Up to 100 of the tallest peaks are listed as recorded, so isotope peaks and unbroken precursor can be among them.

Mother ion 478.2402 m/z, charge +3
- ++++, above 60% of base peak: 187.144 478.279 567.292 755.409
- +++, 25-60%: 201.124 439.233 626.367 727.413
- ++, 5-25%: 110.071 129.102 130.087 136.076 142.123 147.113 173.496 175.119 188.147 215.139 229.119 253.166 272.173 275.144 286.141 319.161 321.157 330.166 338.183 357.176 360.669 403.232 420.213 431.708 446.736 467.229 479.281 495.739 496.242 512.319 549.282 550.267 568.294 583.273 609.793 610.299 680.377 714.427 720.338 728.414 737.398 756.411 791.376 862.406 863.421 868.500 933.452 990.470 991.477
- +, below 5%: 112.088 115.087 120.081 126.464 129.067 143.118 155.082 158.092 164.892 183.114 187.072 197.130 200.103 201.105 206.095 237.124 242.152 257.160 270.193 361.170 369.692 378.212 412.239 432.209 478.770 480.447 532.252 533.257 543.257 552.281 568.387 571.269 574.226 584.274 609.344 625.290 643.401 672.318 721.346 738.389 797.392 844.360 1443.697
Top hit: TIDLGAAAHYTGDK, confident
Chemical formula: C62H97N17O22; Mass error: -0.4 ppm; Share of listed intensity explained: 35%; Cleavages seen: 11 of 13; Neutral mass: 1431.699 Da; Order not fixed by the main ion series: T1-I2, G12-D13
Assignments: immonium H at 110.071, y1-H2O at 129.102, y1-NH3 at 130.087, immonium Y at 136.076, y1 at 147.113, a2 at 187.144, a2+i at 188.147, b2-H2O at 197.130, internal-GAA at 200.103, b2 at 215.139, internal-LGA at 242.152, internal-DLG at 286.141, y3 at 319.161, b3 at 330.166, internal-DLGA at 357.176, y6^2 at 360.669, y6^2+i at 361.170, y4 at 420.213, y8^2 at 431.708, y8^2+i at 432.209, y9^2 at 467.229, y10^2 at 495.739, y10^2+i at 496.242, y11^2 at 552.281, y5 at 583.273, y5+i at 584.274, y12^2 at 609.793, y12^2+i at 610.299, y6 at 720.338, y6+i at 721.346, y7 at 791.376, y8 at 862.406, y9 at 933.452, y10 at 990.470, y10+i at 991.477

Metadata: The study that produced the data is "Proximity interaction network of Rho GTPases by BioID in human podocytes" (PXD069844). Sample species: Homo sapiens. Recorded for this sample: material: immortalized podocytes, streptavidin pulldown; treatment: BioID bait Rac1; genotype: nucleotide-free mutant. The protein sample was treated with trypsin for digestion. The spectra were recorded on Orbitrap Fusion.